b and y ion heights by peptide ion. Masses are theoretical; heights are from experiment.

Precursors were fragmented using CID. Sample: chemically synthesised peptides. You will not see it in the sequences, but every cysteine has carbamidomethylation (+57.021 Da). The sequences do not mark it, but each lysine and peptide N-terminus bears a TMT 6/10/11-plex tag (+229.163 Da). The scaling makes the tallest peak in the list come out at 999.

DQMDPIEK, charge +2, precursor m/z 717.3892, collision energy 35
345.197	539	b(1)+
358.231	20	y(4)++
376.276	999	y(1)+
415.745	10	y(5)++
473.256	579	b(2)+
505.318	809	y(2)+
545.294	10	y(7)++
604.296	659	b(3)+
618.402	170	y(3)+
719.323	130	b(4)+
816.376	100	b(5)+
830.482	270	y(5)+
929.460	170	b(6)+
961.523	150	y(6)+
1058.503	300	b(7)+
1089.581	120	y(7)+

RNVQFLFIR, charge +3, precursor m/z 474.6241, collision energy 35
175.119	260	y(1)+
193.639	70	b(1)++
250.661	150	b(2)++
274.681	10	y(4)++
288.203	70	y(2)+
300.195	50	b(3)++
348.216	10	y(5)++
364.224	240	b(4)++
386.271	20	b(1)+
412.245	10	y(6)++
435.271	340	y(3)+
437.758	220	b(5)++
494.301	529	b(6)++
500.314	10	b(2)+
548.355	370	y(4)+
567.835	999	b(7)++
599.383	70	b(3)+
624.377	340	b(8)++
695.424	420	y(5)+
727.441	30	b(4)+
823.482	70	y(6)+
874.510	30	b(5)+
922.551	60	y(7)+
987.594	50	b(6)+
1036.594	20	y(8)+
1134.662	70	b(7)+

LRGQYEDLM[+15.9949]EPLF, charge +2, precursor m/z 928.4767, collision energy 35
279.170	30	y(2)+
343.254	60	b(1)+
376.223	290	y(3)+
488.774	50	b(6)++
499.355	30	b(2)+
505.266	60	y(4)+
546.288	500	b(7)++
556.377	20	b(3)+
602.830	250	b(8)++
652.301	30	y(5)+
676.348	180	b(9)++
684.435	60	b(4)+
740.869	999	b(10)++
757.353	330	y(12)++
765.385	110	y(6)+
789.395	519	b(11)++
845.937	939	b(12)++
847.499	110	b(5)+
880.412	60	y(7)+
976.541	210	b(6)+
1009.455	10	y(8)+
1091.568	989	b(7)+
1204.652	220	b(8)+
1351.688	170	b(9)+
1357.598	10	y(11)+
1480.730	400	b(10)+
1513.699	20	y(12)+

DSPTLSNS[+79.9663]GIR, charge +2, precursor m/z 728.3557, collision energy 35
288.203	20	y(2)+
313.637	10	y(5)++
345.197	999	b(1)+
432.229	270	b(2)+
512.223	70	y(4)+
512.745	30	y(9)++
529.282	40	b(3)+
626.266	70	y(5)+
630.330	270	b(4)+
713.298	340	y(6)+
743.414	200	b(5)+
826.382	90	y(7)+
830.446	100	b(6)+
927.430	190	y(8)+
944.489	130	b(7)+
1024.482	140	y(9)+
1111.514	260	y(10)+
1168.508	30	b(9)+
1281.593	270	b(10)+

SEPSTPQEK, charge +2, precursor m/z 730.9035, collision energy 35
317.202	160	b(1)+
365.718	20	y(4)++
376.276	290	y(1)+
416.242	30	y(5)++
446.245	619	b(2)+
505.318	170	y(2)+
508.285	20	y(7)++
543.298	50	b(3)+
572.806	40	y(8)++
630.330	110	b(4)+
633.377	60	y(3)+
828.430	20	b(6)+
831.477	110	y(5)+
918.509	50	y(6)+
956.489	50	b(7)+
1015.562	999	y(7)+
1085.531	140	b(8)+
1144.605	50	y(8)+

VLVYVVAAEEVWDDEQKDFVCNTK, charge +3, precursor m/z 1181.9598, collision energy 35
376.276	131	y(1)+
442.323	360	b(2)+
477.323	65	y(2)+
499.271	33	y(6)++
541.391	360	b(3)+
591.366	82	y(3)+
704.454	524	b(4)+
735.413	98	y(8)++
751.397	295	y(4)+
799.442	197	y(9)++
803.523	508	b(5)+
850.465	115	y(5)+
863.964	279	y(10)++
902.591	573	b(6)+
921.477	868	y(11)++
973.628	426	b(7)+
978.990	246	y(12)++
997.534	753	y(6)+
1044.666	360	b(8)+
1072.030	508	y(13)++
1112.561	246	y(7)+
1121.564	475	y(14)++
1173.708	115	b(9)+
1186.086	49	y(15)++
1216.659	65	b(17)++
1250.607	360	y(16)++
1274.173	672	b(18)++
1286.125	672	y(17)++
1302.751	262	b(10)+
1321.644	393	y(18)++
1347.707	311	b(19)++
1371.178	655	y(19)++
1397.241	180	b(20)++
1401.819	311	b(11)+
1420.713	491	y(20)++
1469.819	82	y(8)+
1477.256	33	b(21)++
1502.244	508	y(21)++
1534.278	115	b(22)++
1551.778	508	y(22)++
1584.802	65	b(23)++
1587.898	82	b(12)+
1597.877	33	y(9)+
1608.320	999	y(23)++
1702.925	197	b(13)+
1726.920	16	y(10)+
1817.952	147	b(14)+
1841.947	98	y(11)+
1946.995	82	b(15)+
1956.974	49	y(12)+

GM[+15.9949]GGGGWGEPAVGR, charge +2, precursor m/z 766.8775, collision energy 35
232.140	20	y(2)+
287.192	40	b(1)+
331.209	20	y(3)+
434.227	20	b(2)+
491.249	10	b(3)+
499.299	999	y(5)+
548.270	10	b(4)+
605.291	20	b(5)+
628.341	30	y(6)+
662.313	30	b(6)+
685.363	150	y(7)+
848.392	60	b(7)+
871.442	30	y(8)+
905.414	30	b(8)+
928.464	30	y(9)+
985.485	30	y(10)+
1034.456	549	b(9)+
1042.506	30	y(11)+
1099.528	80	y(12)+
1202.546	30	b(11)+
1246.563	10	y(13)+
1301.615	30	b(12)+
1358.636	30	b(13)+

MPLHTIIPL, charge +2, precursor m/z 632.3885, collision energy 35
229.155	170	y(2)+
342.239	60	y(3)+
354.707	40	b(4)++
461.773	999	b(6)++
518.315	709	b(7)++
566.841	70	b(8)++
571.348	20	b(3)+
708.406	40	b(4)+
809.454	20	b(5)+
922.538	130	b(6)+
1035.622	689	b(7)+

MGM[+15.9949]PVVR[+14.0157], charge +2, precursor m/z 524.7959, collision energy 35
189.135	949	y(1)+
242.666	20	y(4)++
288.203	200	y(2)+
316.183	30	y(5)++
344.694	70	y(6)++
361.211	350	b(1)+
387.271	50	y(3)+
418.232	240	b(2)+
484.324	509	y(4)+
565.268	539	b(3)+
631.360	260	y(5)+
662.320	20	b(4)+
688.381	330	y(6)+
761.389	490	b(5)+
860.457	999	b(6)+

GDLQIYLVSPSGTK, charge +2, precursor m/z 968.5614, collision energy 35
376.276	90	y(1)+
402.219	270	b(2)+
477.323	40	y(2)+
515.303	120	b(3)+
534.345	100	y(3)+
621.377	80	y(4)+
643.361	569	b(4)+
718.430	689	y(5)+
756.445	430	b(5)+
805.462	999	y(6)+
904.530	390	y(7)+
919.509	519	b(6)+
1017.614	290	y(8)+
1032.593	609	b(7)+
1131.661	699	b(8)+
1180.677	470	y(9)+
1218.693	310	b(9)+
1293.762	150	y(10)+
1402.778	20	b(11)+
1421.820	50	y(11)+
1534.904	100	y(12)+
1560.847	20	b(13)+

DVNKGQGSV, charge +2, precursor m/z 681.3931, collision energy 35
345.197	320	b(1)+
390.198	10	y(4)+
444.266	230	b(2)+
458.287	320	b(4)++
459.764	10	y(7)++
486.798	150	b(5)++
509.298	10	y(8)++
550.827	599	b(6)++
558.308	100	b(3)+
579.338	490	b(7)++
622.854	999	b(8)++
804.478	140	y(6)+
915.566	40	b(4)+
918.521	160	y(7)+
972.588	40	b(5)+
1017.589	280	y(8)+
1100.646	10	b(6)+

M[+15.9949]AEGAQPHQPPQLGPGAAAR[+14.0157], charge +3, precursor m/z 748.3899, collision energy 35
331.209	10	y(3)+
363.716	80	y(8)++
377.206	10	b(1)+
476.272	70	y(10)++
524.799	559	y(11)++
534.261	220	b(8)++
556.320	60	y(6)+
577.285	30	b(3)+
588.828	10	y(12)++
598.290	609	b(9)++
613.342	140	y(7)+
634.307	20	b(4)+
646.816	60	b(10)++
705.344	220	b(5)+
769.913	140	y(15)++
805.432	20	y(16)++
815.914	40	b(13)++
833.402	350	b(6)+
844.425	40	b(14)++
854.484	30	y(9)+
898.464	10	y(18)++
933.982	30	y(19)++
951.537	130	y(10)+
956.980	20	b(17)++
992.499	10	b(18)++
1028.018	40	b(19)++
1048.590	999	y(11)+
1067.514	110	b(8)+
1176.648	40	y(12)+
1195.573	210	b(9)+